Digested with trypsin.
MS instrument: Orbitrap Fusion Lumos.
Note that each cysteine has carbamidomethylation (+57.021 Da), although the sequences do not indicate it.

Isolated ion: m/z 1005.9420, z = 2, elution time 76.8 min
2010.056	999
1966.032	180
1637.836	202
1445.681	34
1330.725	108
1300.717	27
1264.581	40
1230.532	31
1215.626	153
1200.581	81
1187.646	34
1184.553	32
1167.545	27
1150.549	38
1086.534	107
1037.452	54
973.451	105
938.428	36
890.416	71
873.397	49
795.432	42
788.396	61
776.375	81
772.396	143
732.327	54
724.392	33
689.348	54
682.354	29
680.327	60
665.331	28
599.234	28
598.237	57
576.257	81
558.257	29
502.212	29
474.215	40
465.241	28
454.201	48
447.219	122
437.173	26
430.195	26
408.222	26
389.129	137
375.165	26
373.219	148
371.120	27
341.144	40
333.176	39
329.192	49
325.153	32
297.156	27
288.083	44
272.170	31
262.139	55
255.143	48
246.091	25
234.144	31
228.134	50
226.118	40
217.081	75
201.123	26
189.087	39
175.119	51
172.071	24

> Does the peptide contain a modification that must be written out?
Yes, the peptide bears oxidation on M10.

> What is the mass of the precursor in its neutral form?
It comes to 2009.869 Da, via (m/z − 1.00728) × 2.

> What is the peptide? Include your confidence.
TDGDLNMNLM[+15.9949]NSLENADK, confident, 99%

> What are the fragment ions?
189.087 = a2; 217.081 = b2; 262.139 = y2; 288.083 = DGD internal; 333.176 = y3; 371.120 = b4-18; 389.129 = b4; 430.195 = y4-17; 447.219 = y4; 474.215 = a5; 502.212 = b5; 576.257 = y5; 599.234 = b6-17; 689.348 = y6; 776.375 = y7; 873.397 = y8-17; 890.416 = y8; 973.451 = y9-64; 1037.452 = y9; 1086.534 = y10-64; 1150.549 = y10; 1200.581 = y11-64; 1264.581 = y11

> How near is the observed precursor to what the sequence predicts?
Calculation gives m/z 1005.9408, hence an error of +1.2 ppm.